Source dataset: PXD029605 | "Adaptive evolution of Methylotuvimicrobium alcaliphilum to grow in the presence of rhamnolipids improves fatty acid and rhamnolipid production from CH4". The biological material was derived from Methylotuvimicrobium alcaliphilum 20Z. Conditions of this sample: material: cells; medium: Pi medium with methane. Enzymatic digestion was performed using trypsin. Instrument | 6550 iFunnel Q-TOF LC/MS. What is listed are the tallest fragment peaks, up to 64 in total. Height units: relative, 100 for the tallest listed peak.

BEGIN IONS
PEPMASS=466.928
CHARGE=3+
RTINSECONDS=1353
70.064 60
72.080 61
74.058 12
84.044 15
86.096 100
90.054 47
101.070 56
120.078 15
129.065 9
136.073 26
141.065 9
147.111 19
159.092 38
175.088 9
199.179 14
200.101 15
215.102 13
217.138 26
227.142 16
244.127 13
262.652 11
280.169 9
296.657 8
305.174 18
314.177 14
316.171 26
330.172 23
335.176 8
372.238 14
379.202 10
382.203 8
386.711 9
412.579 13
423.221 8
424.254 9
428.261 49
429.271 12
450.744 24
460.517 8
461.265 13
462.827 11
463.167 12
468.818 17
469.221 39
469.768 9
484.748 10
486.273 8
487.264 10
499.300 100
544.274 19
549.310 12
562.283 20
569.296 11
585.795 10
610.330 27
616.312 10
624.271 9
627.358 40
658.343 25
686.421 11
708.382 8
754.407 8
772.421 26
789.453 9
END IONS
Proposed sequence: IVTNAQEAGINLR, probability 0.85
Mods: none
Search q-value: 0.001
Protein: Glycine dehydrogenase (decarboxylating) (gcvP, G4T409)
Location: 404-416
Species: Methylotuvimicrobium alcaliphilum
Precursor neutral mass: 1397.762 Da
Order not shown by the fragments: I1-N4, E7-R13
What each peak is:
mz,ion
72.08,imm. V
84.04,imm. E-H2O
86.10,imm. L/I
101.07,imm. Q
450.74,y8++
486.27,y9++
610.33,b6-NH3
627.36,b6
754.41,y7-H2O
772.42,y7